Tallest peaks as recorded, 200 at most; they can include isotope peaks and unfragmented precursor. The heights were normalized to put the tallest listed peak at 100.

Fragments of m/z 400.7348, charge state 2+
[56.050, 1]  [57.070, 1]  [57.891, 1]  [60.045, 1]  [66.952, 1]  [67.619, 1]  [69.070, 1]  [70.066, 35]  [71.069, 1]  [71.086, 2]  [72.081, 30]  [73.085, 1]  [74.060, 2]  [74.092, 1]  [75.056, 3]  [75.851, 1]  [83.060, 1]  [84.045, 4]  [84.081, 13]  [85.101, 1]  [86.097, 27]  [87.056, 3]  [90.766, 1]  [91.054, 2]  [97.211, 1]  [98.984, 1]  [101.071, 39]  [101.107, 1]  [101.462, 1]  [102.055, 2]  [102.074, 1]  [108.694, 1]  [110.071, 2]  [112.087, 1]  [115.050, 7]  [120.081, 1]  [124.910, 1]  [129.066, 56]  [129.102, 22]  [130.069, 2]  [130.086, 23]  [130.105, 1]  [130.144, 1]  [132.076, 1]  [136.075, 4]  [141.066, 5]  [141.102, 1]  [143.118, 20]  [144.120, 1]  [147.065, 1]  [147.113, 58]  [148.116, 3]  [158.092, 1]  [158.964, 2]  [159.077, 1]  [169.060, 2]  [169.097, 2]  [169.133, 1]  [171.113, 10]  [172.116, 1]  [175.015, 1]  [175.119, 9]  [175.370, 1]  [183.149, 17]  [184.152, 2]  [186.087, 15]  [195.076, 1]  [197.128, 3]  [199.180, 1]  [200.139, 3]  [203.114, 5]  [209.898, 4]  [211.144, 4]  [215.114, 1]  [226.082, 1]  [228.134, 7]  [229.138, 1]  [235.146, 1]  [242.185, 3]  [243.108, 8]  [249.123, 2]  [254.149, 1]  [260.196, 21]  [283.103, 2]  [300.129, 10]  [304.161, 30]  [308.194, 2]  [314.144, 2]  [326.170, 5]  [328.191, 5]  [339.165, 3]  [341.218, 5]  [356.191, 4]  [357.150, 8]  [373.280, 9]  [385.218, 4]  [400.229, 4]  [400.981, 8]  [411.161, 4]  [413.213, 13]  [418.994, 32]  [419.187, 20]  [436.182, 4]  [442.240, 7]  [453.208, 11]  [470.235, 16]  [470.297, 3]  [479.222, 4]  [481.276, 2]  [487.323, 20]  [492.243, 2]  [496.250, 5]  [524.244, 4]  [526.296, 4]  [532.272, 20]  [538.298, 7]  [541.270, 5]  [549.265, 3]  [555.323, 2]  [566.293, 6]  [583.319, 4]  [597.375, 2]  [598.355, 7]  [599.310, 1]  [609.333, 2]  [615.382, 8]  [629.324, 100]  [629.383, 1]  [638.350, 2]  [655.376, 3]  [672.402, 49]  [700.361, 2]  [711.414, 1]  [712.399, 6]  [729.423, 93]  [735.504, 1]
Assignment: AGGQNLIK
Estimated probability: 99%
Formula: C34H61N11O11 | Calculated mass: 799.4552 Da | Share of listed intensity explained: 53% | Bonds covered: 7 of 7 | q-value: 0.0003 | Source protein: Putative Uncharacterized membrane-associated protein (NVIE_015120, A0A060HRC9) | Protein positions: 497-504 | Observed mass: 799.455 Da
Peak annotations:
84.045: imm Q-NH3
84.081: imm K-NH3
86.097: imm L/I
87.056: imm N
101.071: a2+
101.107: imm K
115.050: GG internal
129.066: b2+
129.102: y1-H2O+
130.069: b2+ isotope
130.086: y1-NH3+
130.105: y1-H2O+ isotope
147.113: y1+
148.116: y1+ isotope
158.092: a3+
186.087: b3+
200.139: NL-CO internal
215.114: QN-CO internal
228.134: NL internal
229.138: NL internal isotope
242.185: y2-H2O+
243.108: QN internal
260.196: y2+
300.129: GQN internal
308.194: y5++
314.144: b4+
328.191: y6-NH3++
341.218: NLI internal
356.191: QNL internal
357.150: GGQN internal
373.280: y3+
411.161: b5-NH3+
413.213: GQNL internal
470.297: y4-NH3+
487.323: y4+
524.244: b6-NH3+
541.270: b6+
598.355: y5-NH3+
615.382: y5+
655.376: y6-NH3+
672.402: y6+
712.399: y7-NH3+
729.423: y7+

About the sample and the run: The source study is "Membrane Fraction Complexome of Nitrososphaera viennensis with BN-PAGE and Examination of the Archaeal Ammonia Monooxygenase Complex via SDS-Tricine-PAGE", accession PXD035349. Sample origin: Nitrososphaera viennensis EN76. Proteolysis: trypsin. What were the spectra measured on? Q Exactive HF. Where isotope peaks gave a fragment's charge, it was converted to its singly charged m/z.